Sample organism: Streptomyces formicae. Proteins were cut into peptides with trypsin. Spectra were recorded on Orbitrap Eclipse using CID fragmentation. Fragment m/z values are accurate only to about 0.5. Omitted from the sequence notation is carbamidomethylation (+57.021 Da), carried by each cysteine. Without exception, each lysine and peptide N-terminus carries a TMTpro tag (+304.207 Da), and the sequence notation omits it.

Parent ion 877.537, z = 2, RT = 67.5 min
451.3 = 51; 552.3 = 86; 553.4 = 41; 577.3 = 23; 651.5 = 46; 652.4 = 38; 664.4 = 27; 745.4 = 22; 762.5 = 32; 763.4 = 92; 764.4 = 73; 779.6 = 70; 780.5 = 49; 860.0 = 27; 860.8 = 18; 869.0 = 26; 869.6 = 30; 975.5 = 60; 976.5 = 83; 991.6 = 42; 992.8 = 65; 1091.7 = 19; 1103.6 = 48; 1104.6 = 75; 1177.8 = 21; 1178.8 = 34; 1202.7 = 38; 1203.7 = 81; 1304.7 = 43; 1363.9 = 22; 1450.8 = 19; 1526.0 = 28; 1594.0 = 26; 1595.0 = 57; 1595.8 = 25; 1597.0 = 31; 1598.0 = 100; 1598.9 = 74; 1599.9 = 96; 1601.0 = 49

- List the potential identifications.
  SGQSVLVQVTK
Estimated probability: 99%
Other candidates: none in contention

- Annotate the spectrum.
  b5+ (763.4), y2+ (552.3), y4+ (779.6), b7+ (975.5), y1+ (451.3), b8+ (1103.6), y3+ (651.5), y6+ (991.6), y2+ iso1 (553.4), b9+ (1202.7), b4+ (664.4), b3+ (577.3), b5-H2O+ (745.4), y8+ (1177.8)

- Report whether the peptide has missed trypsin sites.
  Missed cleavages: none.

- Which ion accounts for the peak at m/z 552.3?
  The peak at m/z 552.3 is the ion y2+, which here means the last 2 residues (TK), charge 1+.

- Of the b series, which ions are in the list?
  b3, b4, b5, b7, b8 and b9.